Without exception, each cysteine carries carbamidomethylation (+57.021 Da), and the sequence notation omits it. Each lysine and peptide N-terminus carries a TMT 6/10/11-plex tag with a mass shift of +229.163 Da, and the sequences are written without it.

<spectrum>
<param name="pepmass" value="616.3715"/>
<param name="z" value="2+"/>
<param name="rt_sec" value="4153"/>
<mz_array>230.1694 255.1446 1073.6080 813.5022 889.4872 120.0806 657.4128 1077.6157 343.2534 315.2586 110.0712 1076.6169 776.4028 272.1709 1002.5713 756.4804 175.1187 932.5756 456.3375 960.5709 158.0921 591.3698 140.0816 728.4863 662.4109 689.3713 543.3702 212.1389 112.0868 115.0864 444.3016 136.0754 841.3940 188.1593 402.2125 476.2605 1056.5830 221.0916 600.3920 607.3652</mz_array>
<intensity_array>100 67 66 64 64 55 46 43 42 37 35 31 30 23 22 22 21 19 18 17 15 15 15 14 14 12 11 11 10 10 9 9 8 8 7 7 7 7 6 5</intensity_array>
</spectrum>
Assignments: [(175.12, "y1 +R"), (272.17, "y2 +P"), (476.26, "y4 +GF"), (689.37, "y7 +GGV"), (776.40, "y8 +S"), (889.49, "y9 +L"), (343.25, "b1 +I"), (456.34, "b2 +L"), (543.37, "b3 +S"), (600.39, "b4 +G"), (657.41, "b5 +G"), (756.48, "b6 +V"), (813.50, "b7 +G"), (960.57, "b8 +F"), (158.09, "y1-NH3"), (255.14, "y2-NH3"), (402.21, "y3-NH3"), (315.26, "a1"), (728.49, "a6"), (932.58, "a8"), (607.37, "precursor-H2O++"), (112.09, "imm R-NH3"), (120.08, "imm F"), (230.17, "whole tag")]
Top hit: ILSGGVGFPR
Estimated confidence: almost certain
Calculated mass: 1230.7287 Da
Mass error: -0.2 ppm
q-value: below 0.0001
Taxon: Drosophila melanogaster

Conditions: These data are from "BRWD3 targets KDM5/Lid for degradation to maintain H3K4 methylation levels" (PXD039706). organism=Drosophila melanogaster. The sample: material: embryos; time: 18-24 h after egg laying; extract: anti-HA immunoprecipitation; mixed conditions: BRWD3-HA IP and Oregon-R control IP, 3 replicates each. Digestion: trypsin. Tandem mass spectra were obtained on Orbitrap Fusion by means of HCD fragmentation.